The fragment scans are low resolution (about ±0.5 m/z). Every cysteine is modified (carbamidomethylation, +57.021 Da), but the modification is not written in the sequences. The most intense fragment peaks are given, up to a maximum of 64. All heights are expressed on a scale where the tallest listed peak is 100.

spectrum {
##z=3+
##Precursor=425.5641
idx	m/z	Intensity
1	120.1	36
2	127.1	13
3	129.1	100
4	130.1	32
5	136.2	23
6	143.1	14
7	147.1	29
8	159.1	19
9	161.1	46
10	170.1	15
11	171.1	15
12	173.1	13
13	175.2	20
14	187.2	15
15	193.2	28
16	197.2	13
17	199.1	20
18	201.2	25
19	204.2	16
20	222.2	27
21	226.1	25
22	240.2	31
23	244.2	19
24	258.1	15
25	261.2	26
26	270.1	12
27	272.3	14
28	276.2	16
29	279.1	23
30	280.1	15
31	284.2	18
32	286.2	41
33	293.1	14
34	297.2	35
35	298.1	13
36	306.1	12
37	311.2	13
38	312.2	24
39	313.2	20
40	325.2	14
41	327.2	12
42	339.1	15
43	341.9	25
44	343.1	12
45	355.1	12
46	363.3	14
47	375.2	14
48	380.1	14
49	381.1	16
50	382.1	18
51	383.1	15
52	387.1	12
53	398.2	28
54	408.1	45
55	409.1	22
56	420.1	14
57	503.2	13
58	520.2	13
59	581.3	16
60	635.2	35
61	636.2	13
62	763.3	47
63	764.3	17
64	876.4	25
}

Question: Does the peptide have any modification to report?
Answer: No modification to report.

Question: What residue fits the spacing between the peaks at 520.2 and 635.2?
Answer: The match is aspartate (D): gap 115.0, residue mass 115.0.

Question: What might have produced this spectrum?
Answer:
  IGDIIKDCVNK 99%

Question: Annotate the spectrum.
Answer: 129.1 y1-H2O; 143.1 a2; 147.1 y1; 258.1 a3; 261.2 y2; 286.2 b3; 520.2 y4; 581.3 y10²⁺; 635.2 y5; 636.2 y5 M+1; 763.3 y6; 764.3 y6 M+1; 876.4 y7